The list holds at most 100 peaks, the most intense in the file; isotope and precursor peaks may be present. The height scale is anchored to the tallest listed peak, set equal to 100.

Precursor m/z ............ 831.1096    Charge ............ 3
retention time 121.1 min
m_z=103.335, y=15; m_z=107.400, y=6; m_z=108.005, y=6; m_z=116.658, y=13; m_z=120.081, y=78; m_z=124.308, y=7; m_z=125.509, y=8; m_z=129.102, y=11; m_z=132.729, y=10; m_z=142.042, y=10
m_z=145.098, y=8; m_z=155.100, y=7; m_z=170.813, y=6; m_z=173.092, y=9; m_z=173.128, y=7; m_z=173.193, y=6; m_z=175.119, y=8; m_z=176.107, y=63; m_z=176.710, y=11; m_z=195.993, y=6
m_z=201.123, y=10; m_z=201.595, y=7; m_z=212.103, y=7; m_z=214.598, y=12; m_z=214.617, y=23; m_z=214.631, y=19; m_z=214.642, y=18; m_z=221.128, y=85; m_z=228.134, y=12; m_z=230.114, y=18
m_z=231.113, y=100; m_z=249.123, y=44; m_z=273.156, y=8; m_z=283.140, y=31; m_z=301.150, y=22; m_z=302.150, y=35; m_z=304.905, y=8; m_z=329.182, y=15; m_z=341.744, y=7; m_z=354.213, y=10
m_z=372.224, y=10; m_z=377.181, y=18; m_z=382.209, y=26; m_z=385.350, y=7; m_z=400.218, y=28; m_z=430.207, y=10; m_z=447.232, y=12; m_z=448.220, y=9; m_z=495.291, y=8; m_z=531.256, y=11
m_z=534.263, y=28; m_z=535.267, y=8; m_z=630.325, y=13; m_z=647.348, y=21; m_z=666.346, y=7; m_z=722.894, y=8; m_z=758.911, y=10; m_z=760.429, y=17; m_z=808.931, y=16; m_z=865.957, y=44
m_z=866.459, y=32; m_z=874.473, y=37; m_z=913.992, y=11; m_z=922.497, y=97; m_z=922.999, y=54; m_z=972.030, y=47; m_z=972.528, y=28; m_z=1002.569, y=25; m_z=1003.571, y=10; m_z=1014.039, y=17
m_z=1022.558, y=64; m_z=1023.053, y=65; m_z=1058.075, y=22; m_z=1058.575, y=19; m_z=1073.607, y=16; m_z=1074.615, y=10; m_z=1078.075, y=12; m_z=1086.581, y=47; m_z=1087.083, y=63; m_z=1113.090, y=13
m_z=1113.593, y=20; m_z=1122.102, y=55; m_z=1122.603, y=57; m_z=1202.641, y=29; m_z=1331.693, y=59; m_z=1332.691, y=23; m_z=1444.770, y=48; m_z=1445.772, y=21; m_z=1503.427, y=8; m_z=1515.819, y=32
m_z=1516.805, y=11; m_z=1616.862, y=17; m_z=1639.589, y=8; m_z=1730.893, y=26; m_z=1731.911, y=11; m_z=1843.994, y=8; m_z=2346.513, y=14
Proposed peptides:
1. FTAGATVINTAIEEAKNLLSSANR (0.99)
PTMs: none; Formula: C107H179N31O37; Theoretical neutral mass: 2490.3078 Da; Precursor mass error: -0.3 ppm; Explained intensity: 81%; Taxon: Stylophora pistillata; Cleavage: one end was not made by the enzyme; Residues the ladder does not order: F1-T2, S21-N23
Labelled peaks: 231.11: b(2)-H2O; 922.50: y(17)²⁺; 221.13: a(2); 120.08: imm. F; 1023.05: y(19)²⁺ 13C; 1022.56: y(19)²⁺; 1087.08: y(21)²⁺ 13C; 1331.69: y(12); 1122.60: y(22)²⁺ 13C; 1122.10: y(22)²⁺; 923.00: y(17)²⁺ 13C; 1444.77: y(13); 1086.58: y(21)²⁺; 972.03: y(18)²⁺; 249.12: b(2); 865.96: y(16)²⁺; 874.47: y(8); 302.15: b(3)-H2O; 866.46: y(16)²⁺ 13C; 1515.82: y(14); 1202.64: y(11); 534.26: y(5); 972.53: y(18)²⁺ 13C; 400.22: INTA internal; 1730.89: y(16); 1002.57: y(9); 1332.69: y(12) 13C; 301.15: TAGA internal; 1058.08: y(20)²⁺; 1445.77: y(13) 13C; 647.35: y(6); 1113.59: y(22)-NH3²⁺; 1058.58: y(20)²⁺ 13C; 230.11: TAG internal; 377.18: b(4); 1014.04: b(20)-H2O²⁺; 1616.86: y(15); 760.43: y(7); 808.93: y(15)²⁺; 1073.61: y(10); 329.18: INT internal; 630.33: b(7)-H2O; 1113.09: y(22)-H2O²⁺; 447.23: y(4); 228.13: IN internal; 1078.08: y(21)-NH3²⁺; 913.99: b(18)-H2O²⁺; 531.26: b(6)-H2O; 1731.91: y(16) 13C; 201.12: TV internal; 1074.62: y(10) 13C; 1003.57: y(9) 13C; 430.21: b(5)-H2O; 448.22: b(5); 173.09: TA internal; 1843.99: y(17); 175.12: y(1); 145.10: TA-CO internal; 722.89: y(13)²⁺; 535.27: y(5) 13C; 212.10: TAG-H2O internal; 666.35: y(12)²⁺; 173.13: TV-CO internal

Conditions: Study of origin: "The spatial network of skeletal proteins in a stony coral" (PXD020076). Sample organism: Stylophora pistillata. The sample: material: skeleton (cleaned skeletal powder); treatment: BS3 cross-linking; extract: EDTA-soluble skeletal organic matrix. The peptides come from proteins digested with trypsin. What were the spectra measured on? Q Exactive HF.